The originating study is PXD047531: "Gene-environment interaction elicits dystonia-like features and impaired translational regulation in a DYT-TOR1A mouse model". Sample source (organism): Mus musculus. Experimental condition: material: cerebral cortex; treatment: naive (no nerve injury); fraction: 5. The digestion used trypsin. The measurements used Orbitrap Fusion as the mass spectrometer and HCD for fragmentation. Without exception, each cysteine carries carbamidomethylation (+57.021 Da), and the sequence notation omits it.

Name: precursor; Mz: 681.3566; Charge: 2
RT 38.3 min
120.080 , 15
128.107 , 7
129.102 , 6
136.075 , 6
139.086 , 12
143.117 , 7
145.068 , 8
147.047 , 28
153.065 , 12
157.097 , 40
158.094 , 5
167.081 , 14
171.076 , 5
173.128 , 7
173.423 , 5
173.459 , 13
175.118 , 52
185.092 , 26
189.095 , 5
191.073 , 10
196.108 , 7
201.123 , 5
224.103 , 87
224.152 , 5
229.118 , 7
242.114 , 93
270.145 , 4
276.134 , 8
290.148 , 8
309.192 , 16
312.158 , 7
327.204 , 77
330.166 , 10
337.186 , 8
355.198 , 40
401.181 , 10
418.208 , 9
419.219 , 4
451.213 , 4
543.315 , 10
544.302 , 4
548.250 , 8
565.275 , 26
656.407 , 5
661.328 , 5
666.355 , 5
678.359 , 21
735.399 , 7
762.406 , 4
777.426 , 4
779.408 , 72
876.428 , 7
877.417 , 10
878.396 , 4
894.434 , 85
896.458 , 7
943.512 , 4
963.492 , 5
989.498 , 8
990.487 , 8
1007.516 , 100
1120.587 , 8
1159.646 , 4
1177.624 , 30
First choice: (+26)-ASGIIDTLFQDR (85%)
Calculated mass: 1360.6987 Da; Explained intensity: 80%; Bond coverage: 10 of 11; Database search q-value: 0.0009; Protein match: Clusterin (Clu, Q06890); Location: 182-193; Taxon: Mus musculus; Neutral mass: 1360.699 Da
Peak labels: y1 (175.118) | y2 (290.148) | y3 (418.208) | y4 (565.275) | y5 (678.359) | y6 (779.408) | y7 (894.434) | y8 (1007.516) | y9 (1120.587) | y10 (1177.624) | b2 (185.092) | b3 (242.114) | b4 (355.198) | y1-17 (158.094) | y3-17 (401.181) | y4-17 (548.250) | y5-17 (661.328) | y7-18 (876.428) | y7-17 (877.417) | y8-18 (989.498) | y8-17 (990.487) | b2-18 (167.081) | b3-18 (224.103) | b4-18 (337.186) | b7-18 (666.355) | a2 (157.097) | a4 (327.204) | int ID-28 (201.123) | int ID (229.118) | int FQ (276.134) | int IDT-18 (312.158) | int IDT (330.166) | immonium F (120.080)